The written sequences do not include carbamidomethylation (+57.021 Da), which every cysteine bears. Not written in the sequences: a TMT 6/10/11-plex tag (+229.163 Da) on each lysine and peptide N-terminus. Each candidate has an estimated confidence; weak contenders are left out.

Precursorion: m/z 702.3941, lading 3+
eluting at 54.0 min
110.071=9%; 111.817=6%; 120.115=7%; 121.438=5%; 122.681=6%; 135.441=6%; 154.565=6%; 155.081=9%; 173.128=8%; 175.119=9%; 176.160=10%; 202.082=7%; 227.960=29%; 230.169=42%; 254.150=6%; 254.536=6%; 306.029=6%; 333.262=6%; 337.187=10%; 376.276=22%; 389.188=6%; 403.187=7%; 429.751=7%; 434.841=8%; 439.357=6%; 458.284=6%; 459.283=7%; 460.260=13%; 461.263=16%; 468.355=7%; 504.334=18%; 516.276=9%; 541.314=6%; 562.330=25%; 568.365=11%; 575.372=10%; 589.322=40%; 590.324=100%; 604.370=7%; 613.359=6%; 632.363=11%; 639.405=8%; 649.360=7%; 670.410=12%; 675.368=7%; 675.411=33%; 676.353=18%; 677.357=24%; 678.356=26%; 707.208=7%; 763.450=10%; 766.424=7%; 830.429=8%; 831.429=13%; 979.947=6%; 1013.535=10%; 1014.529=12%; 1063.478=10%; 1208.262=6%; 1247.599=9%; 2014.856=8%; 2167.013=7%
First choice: VEM[+15.9949]APGVTVVNSTAQK
Reliability: 90%
Mods: oxidation on M3; Formula: C85[13C]8H159N21[15N]2O29S; Error: +0.0 ppm; Backbone bonds with an ion: 7 of 15; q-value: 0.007; From protein: Large ribosomal subunit protein uL6 (RpL9, P50882); Species: Drosophila melanogaster; Neutral mass: 2104.160 Da
Interpreted peaks:
  230.169 cleaved tag
  376.276 y1
  676.353 b4
  504.334 y2
  575.372 y3
  763.450 y5
  830.429 b6
  458.284 b2

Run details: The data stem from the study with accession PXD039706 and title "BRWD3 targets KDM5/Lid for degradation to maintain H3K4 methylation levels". The sample is from Drosophila melanogaster. Digestion was done with trypsin. Mass spectrometer Orbitrap Fusion, fragmentation HCD.